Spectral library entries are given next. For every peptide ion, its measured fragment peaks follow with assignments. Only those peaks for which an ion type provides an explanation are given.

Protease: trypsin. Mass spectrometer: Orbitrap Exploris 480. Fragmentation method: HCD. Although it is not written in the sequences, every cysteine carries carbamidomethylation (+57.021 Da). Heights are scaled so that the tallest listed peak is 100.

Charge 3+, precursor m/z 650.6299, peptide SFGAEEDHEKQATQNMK
MZ:101.071, abundance:5, annotation:imm. Q
MZ:102.055, abundance:15, annotation:imm. E
MZ:110.072, abundance:31, annotation:imm. H
MZ:120.081, abundance:13, annotation:imm. F
MZ:129.103, abundance:60, annotation:y1-H2O
MZ:147.113, abundance:6, annotation:y1
MZ:207.113, abundance:100, annotation:a2
MZ:235.108, abundance:18, annotation:b2
MZ:240.134, abundance:8, annotation:EK-H2O internal
MZ:258.144, abundance:7, annotation:EK internal
MZ:292.130, abundance:10, annotation:b3
MZ:572.598, abundance:5, annotation:y15+++
MZ:607.800, abundance:6, annotation:y10++
MZ:621.305, abundance:4, annotation:y5
MZ:621.616, abundance:5, annotation:y16+++
MZ:665.318, abundance:4, annotation:y11++
MZ:665.815, abundance:5, annotation:y11++ M+1
MZ:692.334, abundance:6, annotation:y6
MZ:729.836, abundance:7, annotation:y12++
MZ:730.337, abundance:8, annotation:y12++ M+1
MZ:785.353, abundance:7, annotation:y13-H2O++
MZ:794.359, abundance:15, annotation:y13++
MZ:829.878, abundance:12, annotation:y14++
MZ:849.384, abundance:9, annotation:y15-H2O++
MZ:849.881, abundance:14, annotation:y15-NH3++
MZ:858.388, abundance:94, annotation:y15++
Confidence: 99%